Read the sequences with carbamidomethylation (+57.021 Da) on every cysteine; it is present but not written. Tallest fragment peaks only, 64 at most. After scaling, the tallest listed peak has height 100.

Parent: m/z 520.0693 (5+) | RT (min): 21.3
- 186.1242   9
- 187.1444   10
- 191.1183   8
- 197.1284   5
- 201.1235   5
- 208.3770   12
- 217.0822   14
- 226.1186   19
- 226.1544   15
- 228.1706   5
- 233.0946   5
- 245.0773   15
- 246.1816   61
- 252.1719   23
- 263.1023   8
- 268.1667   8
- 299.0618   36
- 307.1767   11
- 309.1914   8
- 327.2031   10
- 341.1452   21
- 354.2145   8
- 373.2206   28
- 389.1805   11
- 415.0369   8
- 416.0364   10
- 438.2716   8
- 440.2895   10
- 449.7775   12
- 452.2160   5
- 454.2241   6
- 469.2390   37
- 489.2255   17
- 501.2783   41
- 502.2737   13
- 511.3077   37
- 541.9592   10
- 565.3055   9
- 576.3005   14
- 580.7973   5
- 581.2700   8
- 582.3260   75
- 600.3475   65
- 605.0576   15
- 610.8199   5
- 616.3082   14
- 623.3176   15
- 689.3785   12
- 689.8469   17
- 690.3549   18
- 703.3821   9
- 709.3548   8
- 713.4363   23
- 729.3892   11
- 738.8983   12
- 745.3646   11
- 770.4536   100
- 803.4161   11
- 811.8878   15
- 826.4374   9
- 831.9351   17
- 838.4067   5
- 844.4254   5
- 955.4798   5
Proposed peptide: KPQDLFDEFAGKHKEHLGTGDVK
Confidence in the match: 99%
Mods: none
Mass error: +0.8 ppm
Bond coverage: 15 of 22
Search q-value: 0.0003
Observed mass: 2595.310 Da
Order not shown by the fragments: K1-P2, G11-K12, H13-K14, G18-D21, V22-K23
Interpreted peaks:
  246.1816 y2+
  576.3005 y6+
  689.3785 y7+
  826.4374 y8+
  955.4798 y9+
  610.8199 y11++
  703.3821 y13++
  738.8983 y14++
  541.9592 y15+++
  623.3176 y17+++
  226.1544 b2+
  354.2145 b3+
  469.2390 b4+
  582.3260 b5+
  729.3892 b6+
  844.4254 b7+
  228.1706 y2-H2O+
  803.4161 y15-H2O++
  452.2160 b4-NH3+
  226.1186 b4-H2O++
  565.3055 b5-NH3+
  341.1452 PQD internal

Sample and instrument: Proteins were proteolysed with trypsin. Instrument: Q Exactive, HCD.